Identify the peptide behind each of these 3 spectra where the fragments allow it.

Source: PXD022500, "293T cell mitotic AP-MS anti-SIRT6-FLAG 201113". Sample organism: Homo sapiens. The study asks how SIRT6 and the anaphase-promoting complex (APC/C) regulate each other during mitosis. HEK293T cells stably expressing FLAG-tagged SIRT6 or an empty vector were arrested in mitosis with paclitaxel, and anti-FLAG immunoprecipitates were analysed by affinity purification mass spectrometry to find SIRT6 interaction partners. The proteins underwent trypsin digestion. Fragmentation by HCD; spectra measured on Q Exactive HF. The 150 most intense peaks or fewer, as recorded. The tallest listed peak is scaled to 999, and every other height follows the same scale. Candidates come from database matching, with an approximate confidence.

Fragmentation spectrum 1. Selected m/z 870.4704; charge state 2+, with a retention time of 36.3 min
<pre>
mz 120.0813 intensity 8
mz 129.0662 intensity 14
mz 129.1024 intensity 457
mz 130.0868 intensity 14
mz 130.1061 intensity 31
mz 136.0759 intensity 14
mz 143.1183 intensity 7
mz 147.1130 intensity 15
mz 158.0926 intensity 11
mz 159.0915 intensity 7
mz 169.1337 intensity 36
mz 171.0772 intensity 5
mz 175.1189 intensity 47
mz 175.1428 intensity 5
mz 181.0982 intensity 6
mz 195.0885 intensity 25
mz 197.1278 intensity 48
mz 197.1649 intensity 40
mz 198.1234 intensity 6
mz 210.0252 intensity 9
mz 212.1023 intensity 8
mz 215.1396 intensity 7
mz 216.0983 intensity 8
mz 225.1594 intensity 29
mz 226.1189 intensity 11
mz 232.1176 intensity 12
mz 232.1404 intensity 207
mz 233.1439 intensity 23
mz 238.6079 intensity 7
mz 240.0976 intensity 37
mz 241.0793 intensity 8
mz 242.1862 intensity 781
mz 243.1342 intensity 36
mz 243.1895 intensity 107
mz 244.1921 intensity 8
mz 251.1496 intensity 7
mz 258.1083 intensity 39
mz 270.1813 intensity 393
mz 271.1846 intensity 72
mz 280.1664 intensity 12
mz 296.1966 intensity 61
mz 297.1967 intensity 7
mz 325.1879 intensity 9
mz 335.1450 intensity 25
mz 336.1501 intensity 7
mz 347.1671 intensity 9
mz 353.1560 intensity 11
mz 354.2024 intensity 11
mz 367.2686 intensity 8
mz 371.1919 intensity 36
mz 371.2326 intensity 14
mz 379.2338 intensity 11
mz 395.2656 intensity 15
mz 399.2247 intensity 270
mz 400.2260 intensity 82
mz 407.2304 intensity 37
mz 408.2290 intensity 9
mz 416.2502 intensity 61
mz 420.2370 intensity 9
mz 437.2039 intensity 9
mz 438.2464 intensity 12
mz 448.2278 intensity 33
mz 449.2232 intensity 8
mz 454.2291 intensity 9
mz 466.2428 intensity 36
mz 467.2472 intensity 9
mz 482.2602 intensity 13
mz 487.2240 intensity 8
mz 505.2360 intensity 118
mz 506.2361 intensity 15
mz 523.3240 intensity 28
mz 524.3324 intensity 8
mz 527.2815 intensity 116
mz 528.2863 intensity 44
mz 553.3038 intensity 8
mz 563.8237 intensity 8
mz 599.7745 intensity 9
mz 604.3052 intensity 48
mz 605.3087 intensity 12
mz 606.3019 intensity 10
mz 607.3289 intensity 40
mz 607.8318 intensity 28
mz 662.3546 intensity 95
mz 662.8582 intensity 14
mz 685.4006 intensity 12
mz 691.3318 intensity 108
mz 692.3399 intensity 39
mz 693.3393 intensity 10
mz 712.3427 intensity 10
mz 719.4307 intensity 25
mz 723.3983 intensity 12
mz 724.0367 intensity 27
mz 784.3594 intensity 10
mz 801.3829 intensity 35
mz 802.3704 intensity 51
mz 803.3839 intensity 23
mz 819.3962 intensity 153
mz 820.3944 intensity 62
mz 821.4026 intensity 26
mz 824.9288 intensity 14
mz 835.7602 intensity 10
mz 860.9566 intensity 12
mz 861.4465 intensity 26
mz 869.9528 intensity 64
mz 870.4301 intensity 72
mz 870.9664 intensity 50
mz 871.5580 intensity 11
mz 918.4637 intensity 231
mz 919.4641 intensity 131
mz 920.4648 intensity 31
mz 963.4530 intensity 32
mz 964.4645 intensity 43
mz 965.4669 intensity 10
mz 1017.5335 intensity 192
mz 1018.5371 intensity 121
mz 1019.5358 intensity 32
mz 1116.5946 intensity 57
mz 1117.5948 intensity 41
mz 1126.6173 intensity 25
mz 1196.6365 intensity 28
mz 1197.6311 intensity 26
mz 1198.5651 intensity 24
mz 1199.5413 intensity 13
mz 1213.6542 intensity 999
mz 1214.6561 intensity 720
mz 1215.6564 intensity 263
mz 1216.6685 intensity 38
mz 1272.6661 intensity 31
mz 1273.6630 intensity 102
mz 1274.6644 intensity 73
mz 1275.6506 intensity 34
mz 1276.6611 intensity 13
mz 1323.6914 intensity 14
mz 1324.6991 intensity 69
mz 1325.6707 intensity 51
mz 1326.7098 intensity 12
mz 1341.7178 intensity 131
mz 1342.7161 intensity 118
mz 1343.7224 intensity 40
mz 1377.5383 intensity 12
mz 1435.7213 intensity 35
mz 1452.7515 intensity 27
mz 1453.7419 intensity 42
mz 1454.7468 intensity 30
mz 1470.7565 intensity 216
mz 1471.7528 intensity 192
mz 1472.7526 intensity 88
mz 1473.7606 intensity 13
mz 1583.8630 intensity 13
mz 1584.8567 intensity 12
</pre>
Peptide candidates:
* [Carbamidomethyl]-VLEQPVVVQSVGTDGR, probability 65%
* anything else, probability 35%
Annotation:
175.1189	y(1)
232.1404	y(2)
347.1671	y(3)
505.2360	y(5)
604.3052	y(6)
691.3318	y(7)
819.3962	y(8)
918.4637	y(9)
1017.5335	y(10)
1116.5946	y(11)
1213.6542	y(12)
607.3289	y(12)^2
1341.7178	y(13)
1470.7565	y(14)
270.1813	b(2)
399.2247	b(3)
527.2815	b(4)
723.3983	b(6)
158.0926	y(1)-17
487.2240	y(5)-18
801.3829	y(8)-18
802.3704	y(8)-17
1196.6365	y(12)-17
1323.6914	y(13)-18
662.3546	y(13)-18^2
1452.7515	y(14)-18
129.1024	a(1)
242.1862	a(2)
371.2326	a(3)
169.1337	internal PV-28
197.1278	internal PV
198.1234	internal QP-28
215.1396	internal LE-28
216.0983	internal QS
226.1189	internal QP
240.0976	internal EQ-18
243.1342	internal LE
258.1083	internal EQ
296.1966	internal PVV
325.1879	internal QPV
371.1919	internal LEQ
395.2656	internal PVVV
454.2291	internal EQPV
523.3240	internal PVVVQ
130.1061	a(1) 13C
233.1439	y(2) 13C
243.1895	a(2) 13C
244.1921	a(2) 13C2
271.1846	b(2) 13C
297.1967	internal PVV 13C
400.2260	b(3) 13C
506.2361	y(5) 13C
524.3324	internal PVVVQ 13C
528.2863	b(4) 13C
605.3087	y(6) 13C
607.8318	y(12)^2 13C
662.8582	y(13)-18^2 13C
692.3399	y(7) 13C
693.3393	y(7) 13C2
820.3944	y(8) 13C
821.4026	y(8) 13C2
919.4641	y(9) 13C
920.4648	y(9) 13C2
1018.5371	y(10) 13C
1019.5358	y(10) 13C2
1117.5948	y(11) 13C
1197.6311	y(12)-17 13C
1214.6561	y(12) 13C
1215.6564	y(12) 13C2
1216.6685	y(12) 13C3
1342.7161	y(13) 13C
1343.7224	y(13) 13C2
1471.7528	y(14) 13C
1472.7526	y(14) 13C2
1473.7606	y(14) 13C3

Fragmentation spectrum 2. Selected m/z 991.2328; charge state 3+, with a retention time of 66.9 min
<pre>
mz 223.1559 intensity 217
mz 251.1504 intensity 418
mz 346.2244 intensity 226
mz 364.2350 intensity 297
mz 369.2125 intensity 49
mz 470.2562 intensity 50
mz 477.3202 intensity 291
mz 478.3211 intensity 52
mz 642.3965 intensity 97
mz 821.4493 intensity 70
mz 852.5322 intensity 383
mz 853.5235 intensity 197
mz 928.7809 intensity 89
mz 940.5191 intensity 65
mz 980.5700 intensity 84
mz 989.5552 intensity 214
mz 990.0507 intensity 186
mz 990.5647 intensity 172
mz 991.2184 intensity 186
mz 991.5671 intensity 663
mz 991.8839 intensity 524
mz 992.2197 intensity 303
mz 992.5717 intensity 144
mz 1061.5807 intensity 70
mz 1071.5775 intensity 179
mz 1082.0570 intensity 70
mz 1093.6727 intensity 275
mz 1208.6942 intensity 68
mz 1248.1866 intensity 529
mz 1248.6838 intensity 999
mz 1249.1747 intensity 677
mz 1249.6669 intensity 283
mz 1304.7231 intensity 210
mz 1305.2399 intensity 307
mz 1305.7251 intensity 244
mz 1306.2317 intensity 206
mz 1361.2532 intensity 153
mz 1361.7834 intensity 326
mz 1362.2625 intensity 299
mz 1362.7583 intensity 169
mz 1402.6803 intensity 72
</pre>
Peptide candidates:
* HLILPEKYPPPTELLDLQPLPVSALR + a sodium ion in place of a proton (+21.982 Da) (site open), probability 40%
* anything else, probability 60%
Annotation:
642.3965	y(6)
852.5322	y(8)
1093.6727	y(10)
1208.6942	y(11)
989.5552	y(18)^2
1248.1866	y(22)^2
1304.7231	y(23)^2
1361.2532	y(24)^2
251.1504	b(2)
364.2350	b(3)
477.3202	b(4)
346.2244	b(3)-18
223.1559	a(2)
478.3211	b(4) 13C
990.0507	y(18)^2 13C
1248.6838	y(22)^2 13C
1249.1747	y(22)^2 13C2
1249.6669	y(22)^2 13C3

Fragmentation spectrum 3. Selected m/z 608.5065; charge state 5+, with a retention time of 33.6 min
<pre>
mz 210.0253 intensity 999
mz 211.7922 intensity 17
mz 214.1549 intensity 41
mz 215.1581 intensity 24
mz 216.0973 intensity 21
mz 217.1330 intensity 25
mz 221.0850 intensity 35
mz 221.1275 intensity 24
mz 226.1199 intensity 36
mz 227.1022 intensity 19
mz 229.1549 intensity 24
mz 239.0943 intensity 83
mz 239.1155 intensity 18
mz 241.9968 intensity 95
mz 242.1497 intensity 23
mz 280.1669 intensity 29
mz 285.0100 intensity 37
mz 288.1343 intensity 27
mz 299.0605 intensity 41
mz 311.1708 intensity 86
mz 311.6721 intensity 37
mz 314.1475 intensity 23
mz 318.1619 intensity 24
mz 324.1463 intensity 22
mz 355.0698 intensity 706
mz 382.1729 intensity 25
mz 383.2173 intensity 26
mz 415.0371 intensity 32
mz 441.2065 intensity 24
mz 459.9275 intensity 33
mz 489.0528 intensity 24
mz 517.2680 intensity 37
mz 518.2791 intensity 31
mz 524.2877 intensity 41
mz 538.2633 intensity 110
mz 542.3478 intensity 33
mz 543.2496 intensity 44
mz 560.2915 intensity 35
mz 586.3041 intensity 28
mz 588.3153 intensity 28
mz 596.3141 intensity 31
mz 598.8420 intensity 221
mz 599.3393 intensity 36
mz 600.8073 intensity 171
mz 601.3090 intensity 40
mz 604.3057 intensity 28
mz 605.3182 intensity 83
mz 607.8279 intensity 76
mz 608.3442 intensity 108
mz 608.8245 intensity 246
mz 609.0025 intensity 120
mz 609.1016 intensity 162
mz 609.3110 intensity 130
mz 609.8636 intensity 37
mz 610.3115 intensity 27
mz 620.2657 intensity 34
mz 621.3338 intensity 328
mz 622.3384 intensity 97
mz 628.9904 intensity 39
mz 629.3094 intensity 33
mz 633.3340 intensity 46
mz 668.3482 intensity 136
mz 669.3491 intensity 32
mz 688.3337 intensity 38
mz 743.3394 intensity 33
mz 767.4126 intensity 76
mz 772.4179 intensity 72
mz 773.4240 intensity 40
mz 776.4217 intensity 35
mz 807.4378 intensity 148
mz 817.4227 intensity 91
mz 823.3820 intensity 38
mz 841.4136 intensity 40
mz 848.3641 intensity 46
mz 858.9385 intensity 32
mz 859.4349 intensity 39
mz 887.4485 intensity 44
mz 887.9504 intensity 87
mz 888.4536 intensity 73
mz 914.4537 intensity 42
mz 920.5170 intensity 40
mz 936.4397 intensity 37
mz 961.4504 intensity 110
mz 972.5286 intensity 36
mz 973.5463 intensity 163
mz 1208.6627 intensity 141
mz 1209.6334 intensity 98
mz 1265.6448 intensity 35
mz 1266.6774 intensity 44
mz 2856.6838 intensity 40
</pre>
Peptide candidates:
* KPFHTDNPSIQGQWH[Carbamidomethyl]PFTNKPTTFR, probability 25%
* KPFHTDNPSIQGQWHPFTNK[Carbamidomethyl]PTTFR, probability 10%
* anything else, probability 65%
The site of the modification is ambiguous.
Annotation for the first candidate:
524.2877	y(4)
621.3338	y(5)
311.1708	y(5)^2
1208.6627	y(10)
858.9385	y(13)^2
887.4485	y(14)^2
1265.6448	b(11)
604.3057	y(5)-17
596.3141	y(10)-17^2
823.3820	b(7)-17
560.2915	b(10)-18^2
311.6721	y(5)^2 13C
622.3384	y(5) 13C
859.4349	y(13)^2 13C
887.9504	y(14)^2 13C
888.4536	y(14)^2 13C2